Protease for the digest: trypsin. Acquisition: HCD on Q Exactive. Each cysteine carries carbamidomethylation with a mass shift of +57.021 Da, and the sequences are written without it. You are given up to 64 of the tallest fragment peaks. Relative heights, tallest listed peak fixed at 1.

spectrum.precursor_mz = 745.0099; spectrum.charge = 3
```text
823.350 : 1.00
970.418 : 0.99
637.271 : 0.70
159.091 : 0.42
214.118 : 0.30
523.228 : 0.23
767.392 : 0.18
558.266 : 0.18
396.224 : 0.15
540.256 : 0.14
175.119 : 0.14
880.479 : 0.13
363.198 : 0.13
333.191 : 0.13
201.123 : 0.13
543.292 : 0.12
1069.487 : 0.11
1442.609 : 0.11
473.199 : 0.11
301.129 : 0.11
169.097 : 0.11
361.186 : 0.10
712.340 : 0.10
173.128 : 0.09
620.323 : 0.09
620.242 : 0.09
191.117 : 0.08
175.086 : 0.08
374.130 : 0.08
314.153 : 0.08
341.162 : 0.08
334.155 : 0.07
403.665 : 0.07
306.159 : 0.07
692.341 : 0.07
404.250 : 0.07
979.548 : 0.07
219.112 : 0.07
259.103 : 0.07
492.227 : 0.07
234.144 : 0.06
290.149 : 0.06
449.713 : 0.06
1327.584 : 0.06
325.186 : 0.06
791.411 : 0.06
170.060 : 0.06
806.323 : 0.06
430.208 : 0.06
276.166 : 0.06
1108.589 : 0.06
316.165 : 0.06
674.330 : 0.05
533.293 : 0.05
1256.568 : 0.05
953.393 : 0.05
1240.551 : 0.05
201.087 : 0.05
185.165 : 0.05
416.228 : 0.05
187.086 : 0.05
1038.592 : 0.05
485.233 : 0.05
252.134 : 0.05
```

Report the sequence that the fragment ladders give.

From precursor m/z 745.0099 and charge 3+, the neutral mass comes to 2232.008 Da.

y-ion series, C-terminus onward, starting at 19.018 (water plus a proton):
y1 175.119: +156.101 = R
y2 276.166: +101.047 = T
y3 363.198: +87.032 = S
y4 523.228: +160.030 = C(+57.02)
y5 637.271: +114.043 = N
y6 823.350: +186.079 = W
y7 970.418: +147.068 = F
y8 1069.487: +99.069 = V
y10 1240.551: +171.064 = a gap (could be G + N, in either order)
y11 1327.584: +87.033 = S
y12 1442.609: +115.025 = D
Interval from the last y ion to the full peptide (MH+): 790.41 = an unresolved gap

b ladder from the N-terminus, baseline proton = 1.007:
b ion 214.118: +213.111 = a gap (could be G + R, or N + V, in either order)
b ion 361.186: +147.068 = F
b ion 492.227: +131.041 = M
b ion 692.341: +200.114 = a gap (could be L/I + S, or T + V, in either order)
b ion 791.411: +99.070 = V

That gives [gap 213.111]FM[gap 200.114]VDS[gap 171.064]VFWNCSTR; these steps do not settle the rest.

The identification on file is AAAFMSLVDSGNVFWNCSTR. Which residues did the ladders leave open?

AAA accounts for the 213.111 gap (calc. 213.111).
SL accounts for the 200.114 gap (calc. 200.116).
GN accounts for the 171.064 gap (calc. 171.064).
The whole peptide comes to 2232.009 Da, against 2232.008 measured.

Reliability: near certain
Ions assigned: Imm-W = 159.091 | internal-SL-28 = 173.128 | y1 = 175.119 | internal-AF-28 = 191.117 | internal-SL = 201.123 | b3 = 214.118 | internal-AF = 219.112 | internal-SGN = 259.103 | y2 = 276.166 | internal-AAF = 290.149 | internal-WN = 301.129 | internal-FW-28 = 306.159 | a4 = 333.191 | internal-FW = 334.155 | b4 = 361.186 | y3 = 363.198 | internal-DSGN = 374.130 | y6-17(2+) = 403.665 | b5 = 492.227 | y4 = 523.228 | y5-17 = 620.242 | y5 = 637.271 | b7-18 = 674.330 | b7 = 692.341 | b8 = 791.411 | y6-17 = 806.323 | y6 = 823.350 | y7-17 = 953.393 | y7 = 970.418 | y8 = 1069.487 | y10 = 1240.551 | y11 = 1327.584 | y12 = 1442.609